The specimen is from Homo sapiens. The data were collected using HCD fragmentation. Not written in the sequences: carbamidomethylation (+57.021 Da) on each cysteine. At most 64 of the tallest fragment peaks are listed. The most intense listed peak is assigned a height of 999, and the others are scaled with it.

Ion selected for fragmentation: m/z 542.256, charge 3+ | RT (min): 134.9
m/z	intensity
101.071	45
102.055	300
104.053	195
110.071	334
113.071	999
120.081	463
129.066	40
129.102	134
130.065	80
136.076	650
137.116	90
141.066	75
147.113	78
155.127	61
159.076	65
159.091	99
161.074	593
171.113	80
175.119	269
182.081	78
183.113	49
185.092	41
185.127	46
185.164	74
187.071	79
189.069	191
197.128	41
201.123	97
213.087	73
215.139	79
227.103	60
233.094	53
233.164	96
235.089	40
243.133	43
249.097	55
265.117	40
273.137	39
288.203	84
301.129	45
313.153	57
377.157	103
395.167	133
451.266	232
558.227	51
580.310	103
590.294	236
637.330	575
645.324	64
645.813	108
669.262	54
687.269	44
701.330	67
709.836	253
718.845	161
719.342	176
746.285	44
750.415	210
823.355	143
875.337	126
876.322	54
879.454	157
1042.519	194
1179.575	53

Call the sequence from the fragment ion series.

The precursor ion (m/z 542.256, charge 3+) has a neutral mass of 1623.746 Da.

y-ion ladder, read starting at the C-terminus, from H2O plus a proton (19.018):
y1 175.119: +156.101 = R
y2 288.203: +113.084 = L/I
y3 451.266: +163.063 = Y
y4 580.310: +129.044 = E
y5 637.330: +57.020 = G
y6 750.415: +113.085 = L/I
y7 879.454: +129.039 = E
y8 1042.519: +163.065 = Y
y9 1179.575: +137.056 = H
Last y -> MH+ (whole peptide): 445.18 = a gap, left open

b ladder from the N-terminus, baseline proton = 1.007:
b2 189.069: +188.062 = a gap consistent with G + M, or S + T
b 875.337: +686.268 = a gap, left open

Across the two ladders, b 189.069 to the complement of y 1179.575: 257.12 = a gap consistent with A + W, or E + Q

These singly charged ions give only part of the sequence: [188.062][257.12]HYELGEYLR. L = Leu or Ile.

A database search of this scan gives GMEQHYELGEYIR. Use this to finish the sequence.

- GM: calculated 188.062, observed 188.062
- EQ: calculated 257.101, observed 257.12
Total: 1623.735 Da calculated, 1623.746 Da from the precursor.

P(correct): 0.99
Interpreted peaks: 175.12 is y1, 288.20 is y2, 451.27 is y3, 580.31 is y4, 637.33 is y5, 750.42 is y6, 879.45 is y7, 1042.52 is y8, 1179.58 is y9, 590.29 is y9++, 718.85 is y11++, 189.07 is b2, 875.34 is b7, 645.81 is y10-NH3++, 709.84 is y11-H2O++, 161.07 is a2, 159.08 is int GE-CO, 171.11 is int LG, 187.07 is int GE, 215.14 is int EL-CO, 243.13 is int EL, 273.14 is int HY-CO, 301.13 is int HY, 377.16 is int EQH-H2O, 395.17 is int EQH, 558.23 is int EQHY, 101.07 is imm Q, 102.06 is imm E, 104.05 is imm M, 110.07 is imm H, 136.08 is imm Y, 719.34 is y11++ M+1